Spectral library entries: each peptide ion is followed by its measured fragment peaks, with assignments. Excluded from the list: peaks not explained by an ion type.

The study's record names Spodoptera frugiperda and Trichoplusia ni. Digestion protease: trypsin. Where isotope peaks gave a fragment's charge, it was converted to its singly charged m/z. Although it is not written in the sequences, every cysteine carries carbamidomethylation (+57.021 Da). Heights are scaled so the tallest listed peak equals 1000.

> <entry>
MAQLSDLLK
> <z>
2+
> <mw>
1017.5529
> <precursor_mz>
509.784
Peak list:
mass 129.102; ab 113; id y1-H2O / mass 130.086; ab 50; id y1-NH3 / mass 147.113; ab 236; id y1 / mass 175.090; ab 722; id a2 /
mass 200.103; ab 103; id AQ internal / mass 201.123; ab 41; id LS internal / mass 203.085; ab 341; id b2 / mass 260.198; ab 161; id y2 /
mass 298.140; ab 37; id LSD-H2O internal / mass 316.149; ab 198; id LSD internal / mass 331.144; ab 198; id b3 / mass 373.282; ab 145; id y3 /
mass 429.236; ab 117; id LSDL internal / mass 444.212; ab 69; id QLSD internal / mass 488.307; ab 84; id y4 / mass 575.340; ab 670; id y5 /
mass 688.425; ab 987; id y6 / mass 798.471; ab 544; id y7-H2O / mass 799.458; ab 600; id y7-NH3 / mass 816.482; ab 702; id y7 /
mass 887.520; ab 1000; id y8
Reliability: very high, 99%